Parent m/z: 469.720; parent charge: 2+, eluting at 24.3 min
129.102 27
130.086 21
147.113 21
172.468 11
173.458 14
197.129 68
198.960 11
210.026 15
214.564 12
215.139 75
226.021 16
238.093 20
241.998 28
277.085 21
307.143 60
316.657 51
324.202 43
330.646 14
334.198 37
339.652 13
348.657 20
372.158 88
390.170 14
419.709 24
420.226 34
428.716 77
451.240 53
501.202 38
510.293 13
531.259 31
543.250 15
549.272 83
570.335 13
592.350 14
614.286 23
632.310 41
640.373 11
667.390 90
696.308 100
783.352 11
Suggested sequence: EIM[Oxidation]ELC[Carbamidomethyl]K
Conf.: 0.99
Mods: oxidation on M3 and carbamidomethylation on C6
Calculated monoisotopic mass: 937.4249 Da
Intensity explained: 56%
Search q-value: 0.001
Neutral mass: 937.425 Da
Matched peaks:
* 129.102 = y1-H2O
* 130.086 = y1-NH3
* 147.113 = y1
* 215.139 = a2
* 277.085 = int. M[Oxidation]E
* 307.143 = y2
* 316.657 = y5-CH4SO^2+
* 339.652 = y5-H2O^2+
* 348.657 = y5^2+
* 372.158 = b3-H2O
* 390.170 = b3
* 420.226 = y3
* 501.202 = b4-H2O
* 531.259 = y4-H2O
* 549.272 = y4
* 614.286 = b5-H2O
* 632.310 = y5-CH4SO
* 696.308 = y5

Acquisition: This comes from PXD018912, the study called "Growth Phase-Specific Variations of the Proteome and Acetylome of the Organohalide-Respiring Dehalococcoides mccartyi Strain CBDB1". The origin of the sample is Dehalococcoides mccartyi CBDB1. Experimental condition: strain: CBDB1; material: cells; medium: carbonate-buffered synthetic medium with acetate, hydrogen and 1,2,3-trichlorobenzene. Enzyme: trypsin.